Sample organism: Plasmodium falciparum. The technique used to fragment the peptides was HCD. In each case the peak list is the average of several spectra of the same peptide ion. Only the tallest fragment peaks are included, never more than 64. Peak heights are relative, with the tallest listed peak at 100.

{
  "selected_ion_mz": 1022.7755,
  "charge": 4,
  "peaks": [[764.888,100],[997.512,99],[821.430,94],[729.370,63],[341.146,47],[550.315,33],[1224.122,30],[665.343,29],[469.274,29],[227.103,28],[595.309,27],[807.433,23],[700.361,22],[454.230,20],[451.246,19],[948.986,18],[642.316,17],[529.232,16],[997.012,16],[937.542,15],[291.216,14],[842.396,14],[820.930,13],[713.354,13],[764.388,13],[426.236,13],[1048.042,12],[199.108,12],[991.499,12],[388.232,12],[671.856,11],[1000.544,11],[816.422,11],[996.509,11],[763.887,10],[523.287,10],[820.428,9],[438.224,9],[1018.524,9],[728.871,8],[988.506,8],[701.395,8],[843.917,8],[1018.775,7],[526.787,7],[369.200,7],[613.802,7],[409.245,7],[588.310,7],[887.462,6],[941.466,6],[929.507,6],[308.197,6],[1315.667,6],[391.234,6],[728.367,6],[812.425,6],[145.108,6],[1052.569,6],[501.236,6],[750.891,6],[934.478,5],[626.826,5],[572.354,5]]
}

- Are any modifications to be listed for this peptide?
  Yes, specifically an iTRAQ 4-plex tag on the N-terminus, carbamidomethylation on C3, an iTRAQ 4-plex tag on K9, an iTRAQ 4-plex tag on K27, carbamidomethylation on C30 and an iTRAQ 4-plex tag on K31.

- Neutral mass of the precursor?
  The value is 4087.073 Da, the product of (m/z − 1.00728) and 4.

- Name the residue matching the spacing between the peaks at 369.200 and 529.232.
  Between the peaks lies a gap of 160.032, matching cysteine (C) with carbamidomethylation, for which the residue mass is 160.031.

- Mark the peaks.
  291.216 y1 +K(+144.10)
451.246 y2 +C(+57.02)
550.315 y3 +V
665.343 y4 +D
937.542 y5 +K(+144.10)
469.274 y5++
1052.569 y6 +D
526.787 y6++
626.826 y8++ +AE
700.361 y9++ +F
843.917 y12++ +TAD
948.986 y14++ +PL
997.512 y15++ +P
1224.122 y19++
816.422 y19+++
369.200 b2 +(+144.10)-SH
529.232 b3 +C(+57.02)
642.316 b4 +I
713.354 b5 +A
842.396 b6 +E
941.466 b7 +V
671.856 b9++ +EK(+144.10)
729.370 b10++ +D
764.888 b11++ +A
821.430 b12++ +I
934.478 b14++ +PE
991.499 b15++ +N
1048.042 b16++ +L
988.506 y15-H2O++
812.425 b12-H2O++
501.236 a3
1018.524 precursor-NH3++++
199.108 internal PE-CO
227.103 internal PE
308.197 internal LPP
341.146 internal PEN
388.232 internal K(+144.10)D
409.245 internal PPLT
454.230 internal IPEN
572.354 internal K(+144.10)DAI
588.310 internal EK(+144.10)DA
595.309 internal PPLTAD
145.108 tag ion
1018.775 precursor-NH3++++ isotope

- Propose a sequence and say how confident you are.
  (+144.10)-SHC(+57.02)IAEVEK(+144.10)DAIPENLPPLTADFAEDK(+144.10)DVC(+57.02)K(+144.10) (confidence 99%)